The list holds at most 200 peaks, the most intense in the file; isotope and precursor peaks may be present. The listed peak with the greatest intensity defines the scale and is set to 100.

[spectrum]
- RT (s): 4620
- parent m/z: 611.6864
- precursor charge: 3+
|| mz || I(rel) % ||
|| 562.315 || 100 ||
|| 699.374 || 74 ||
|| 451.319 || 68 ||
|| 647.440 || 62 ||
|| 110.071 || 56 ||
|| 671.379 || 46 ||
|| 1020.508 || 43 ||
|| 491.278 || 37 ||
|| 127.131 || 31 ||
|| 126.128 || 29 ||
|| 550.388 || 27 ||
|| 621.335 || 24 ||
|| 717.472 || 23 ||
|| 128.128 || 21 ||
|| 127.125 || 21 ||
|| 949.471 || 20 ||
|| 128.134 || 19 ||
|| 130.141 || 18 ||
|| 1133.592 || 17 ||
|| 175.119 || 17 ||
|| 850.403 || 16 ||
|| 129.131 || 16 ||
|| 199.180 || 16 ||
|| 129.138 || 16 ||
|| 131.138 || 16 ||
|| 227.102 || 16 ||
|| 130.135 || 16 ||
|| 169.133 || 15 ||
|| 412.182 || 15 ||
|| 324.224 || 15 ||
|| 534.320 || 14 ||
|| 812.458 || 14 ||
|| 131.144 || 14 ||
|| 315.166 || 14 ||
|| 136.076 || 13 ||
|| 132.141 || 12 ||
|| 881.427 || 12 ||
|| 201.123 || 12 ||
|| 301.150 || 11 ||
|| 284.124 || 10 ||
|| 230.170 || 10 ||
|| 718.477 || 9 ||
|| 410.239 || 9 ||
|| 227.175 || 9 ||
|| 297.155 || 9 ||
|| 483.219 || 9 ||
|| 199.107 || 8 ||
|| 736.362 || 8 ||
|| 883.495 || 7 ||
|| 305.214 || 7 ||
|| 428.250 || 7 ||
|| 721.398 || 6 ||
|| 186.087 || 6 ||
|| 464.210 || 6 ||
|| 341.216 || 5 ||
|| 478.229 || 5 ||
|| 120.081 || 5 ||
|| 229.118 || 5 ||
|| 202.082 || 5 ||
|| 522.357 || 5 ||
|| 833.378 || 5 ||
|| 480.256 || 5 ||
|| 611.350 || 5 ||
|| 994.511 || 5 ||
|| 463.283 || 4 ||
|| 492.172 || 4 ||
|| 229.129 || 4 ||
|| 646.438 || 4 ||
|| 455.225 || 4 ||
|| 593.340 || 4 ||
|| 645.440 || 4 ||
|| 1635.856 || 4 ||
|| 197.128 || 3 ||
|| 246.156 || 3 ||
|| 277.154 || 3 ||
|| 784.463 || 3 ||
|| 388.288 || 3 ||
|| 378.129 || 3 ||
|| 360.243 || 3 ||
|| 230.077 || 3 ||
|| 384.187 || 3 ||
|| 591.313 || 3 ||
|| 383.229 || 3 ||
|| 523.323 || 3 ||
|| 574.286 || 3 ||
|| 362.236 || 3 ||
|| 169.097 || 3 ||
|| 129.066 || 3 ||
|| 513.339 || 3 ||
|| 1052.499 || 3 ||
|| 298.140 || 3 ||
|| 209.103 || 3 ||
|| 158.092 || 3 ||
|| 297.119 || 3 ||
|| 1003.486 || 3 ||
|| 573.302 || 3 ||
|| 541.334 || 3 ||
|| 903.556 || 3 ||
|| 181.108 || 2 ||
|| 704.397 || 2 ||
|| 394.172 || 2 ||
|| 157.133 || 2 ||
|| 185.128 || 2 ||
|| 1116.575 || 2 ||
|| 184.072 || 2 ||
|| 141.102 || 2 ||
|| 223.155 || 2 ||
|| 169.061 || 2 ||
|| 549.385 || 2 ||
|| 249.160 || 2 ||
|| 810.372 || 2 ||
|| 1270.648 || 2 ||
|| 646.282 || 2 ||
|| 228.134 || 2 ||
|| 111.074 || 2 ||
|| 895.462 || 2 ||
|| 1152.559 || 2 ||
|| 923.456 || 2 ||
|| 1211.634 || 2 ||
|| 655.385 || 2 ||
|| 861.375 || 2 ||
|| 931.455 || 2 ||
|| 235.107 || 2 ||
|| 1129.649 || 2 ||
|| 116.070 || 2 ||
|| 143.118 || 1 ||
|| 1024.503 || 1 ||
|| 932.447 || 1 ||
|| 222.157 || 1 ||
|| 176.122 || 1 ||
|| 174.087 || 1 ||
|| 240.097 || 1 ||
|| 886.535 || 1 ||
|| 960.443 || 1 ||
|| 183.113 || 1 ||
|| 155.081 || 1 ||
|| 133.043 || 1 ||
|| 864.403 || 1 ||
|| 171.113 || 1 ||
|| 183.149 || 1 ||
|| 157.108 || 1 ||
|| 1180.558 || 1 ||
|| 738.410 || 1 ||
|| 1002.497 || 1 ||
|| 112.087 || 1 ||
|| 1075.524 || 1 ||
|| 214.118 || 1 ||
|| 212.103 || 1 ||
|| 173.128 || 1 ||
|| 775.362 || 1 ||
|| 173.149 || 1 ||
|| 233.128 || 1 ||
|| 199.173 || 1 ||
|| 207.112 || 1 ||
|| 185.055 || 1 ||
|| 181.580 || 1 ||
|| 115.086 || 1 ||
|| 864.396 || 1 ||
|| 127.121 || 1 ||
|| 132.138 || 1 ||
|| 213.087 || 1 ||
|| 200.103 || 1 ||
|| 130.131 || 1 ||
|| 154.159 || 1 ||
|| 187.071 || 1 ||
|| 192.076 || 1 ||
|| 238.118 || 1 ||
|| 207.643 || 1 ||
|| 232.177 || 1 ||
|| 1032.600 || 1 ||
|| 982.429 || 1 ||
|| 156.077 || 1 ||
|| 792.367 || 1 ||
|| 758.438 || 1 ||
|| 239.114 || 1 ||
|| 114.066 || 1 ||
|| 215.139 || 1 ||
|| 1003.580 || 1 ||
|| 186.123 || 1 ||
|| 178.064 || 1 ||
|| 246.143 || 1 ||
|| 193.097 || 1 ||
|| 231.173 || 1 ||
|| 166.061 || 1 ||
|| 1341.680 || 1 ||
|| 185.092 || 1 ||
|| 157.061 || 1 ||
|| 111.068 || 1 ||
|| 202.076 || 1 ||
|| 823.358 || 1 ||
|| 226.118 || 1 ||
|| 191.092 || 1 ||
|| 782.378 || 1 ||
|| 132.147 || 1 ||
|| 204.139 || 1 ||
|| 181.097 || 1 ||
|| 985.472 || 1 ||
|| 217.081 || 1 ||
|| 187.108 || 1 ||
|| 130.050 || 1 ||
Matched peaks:
  126.128 tag reporter
  127.121 tag reporter
  127.125 tag reporter
  127.131 tag reporter
  128.128 tag reporter
  128.134 tag reporter
  129.131 tag reporter
  129.138 tag reporter
  130.131 tag reporter
  130.135 tag reporter
  130.141 tag reporter
  131.138 tag reporter
  131.144 tag reporter
  132.138 tag reporter
  132.141 tag reporter
  132.147 tag reporter
  136.076 Y immonium
  199.180 a2
  227.175 b2
  284.124 int. PEG
  297.155 int. QAP
  305.214 intact tag
  315.166 int. INS
  324.224 y3(2+)
  341.216 b3
  410.239 b4-18
  412.182 int. PEGQ
  428.250 b4
  451.319 y1
  478.229 int. NSLY
  483.219 int. PEGQA
  513.339 a5
  523.323 b5-18
  541.334 b5
  550.388 y2
  647.440 y3
  704.397 b6
  738.410 y11-17(2+)
  886.535 y6-17
  903.556 y6
  1032.600 y7
  1129.649 y8
Sequence: LINSLYPEGQAPVK(+304.21)
Chance of being right: 99%
Close rivals: none in contention
Modified residues: a TMTpro tag on K14; Molecular formula: C78[13C]7H138N18[15N]2O24; Precursor error: +0.3 ppm; Bond coverage: 10 of 13; Protein match: Transgelin-2 (Tagln2, Q9WVA4); Location: 65-78; Precursor neutral mass: 1832.037 Da; Stretches of unproven order: G9-A11

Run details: Species sampled: Mus musculus. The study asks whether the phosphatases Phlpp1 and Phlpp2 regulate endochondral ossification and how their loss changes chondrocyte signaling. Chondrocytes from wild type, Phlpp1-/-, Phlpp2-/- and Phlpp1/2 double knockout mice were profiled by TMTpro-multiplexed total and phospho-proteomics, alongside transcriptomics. Conditions of this sample: material: chondrocytes; extract: total protein (unenriched); fraction: 06. Digestion was done with trypsin. Measurements were performed with Orbitrap Fusion Lumos as the instrument.